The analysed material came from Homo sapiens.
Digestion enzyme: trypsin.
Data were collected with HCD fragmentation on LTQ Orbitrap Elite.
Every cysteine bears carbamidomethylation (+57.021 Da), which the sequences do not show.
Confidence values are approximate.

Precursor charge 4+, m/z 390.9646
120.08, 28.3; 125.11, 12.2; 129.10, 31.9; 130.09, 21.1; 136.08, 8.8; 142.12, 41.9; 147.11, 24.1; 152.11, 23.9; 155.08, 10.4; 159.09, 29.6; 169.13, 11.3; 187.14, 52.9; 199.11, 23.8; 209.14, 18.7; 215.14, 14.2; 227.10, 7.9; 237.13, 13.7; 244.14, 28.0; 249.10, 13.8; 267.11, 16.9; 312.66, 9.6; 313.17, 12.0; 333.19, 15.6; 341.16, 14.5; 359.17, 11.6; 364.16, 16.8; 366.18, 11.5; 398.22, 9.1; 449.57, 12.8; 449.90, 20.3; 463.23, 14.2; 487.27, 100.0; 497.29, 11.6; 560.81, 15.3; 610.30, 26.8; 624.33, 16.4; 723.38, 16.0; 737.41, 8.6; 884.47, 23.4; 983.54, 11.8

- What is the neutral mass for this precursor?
  The m/z less the proton mass (1.00728), all multiplied by 4, is 1559.829 Da.

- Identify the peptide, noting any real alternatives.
  LTPEHVFIHPGWK
Reliability: very strong

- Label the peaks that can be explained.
  487.27	y4
187.14	a2
129.10	y1-H2O
159.09	immonium W
120.08	immonium F
244.14	y4^2
610.30	int PEHVF
147.11	y1
199.11	int TP
884.47	y7
130.09	y1-NH3
449.90	y11^3+i
209.14	int HV-CO
267.11	int EH
364.16	int PEH
624.33	y5
723.38	int PEHVFI
333.19	y2
560.81	y9^2
341.16	int PGW
215.14	b2
463.23	int PEHV
249.10	int EH-H2O
237.13	int HV
449.57	y11^3
313.17	y10^4
983.54	y8
497.29	int HVFI
366.18	int EHV
155.08	int PG
312.66	y5^2
398.22	int FIH
737.41	y6
227.10	int PE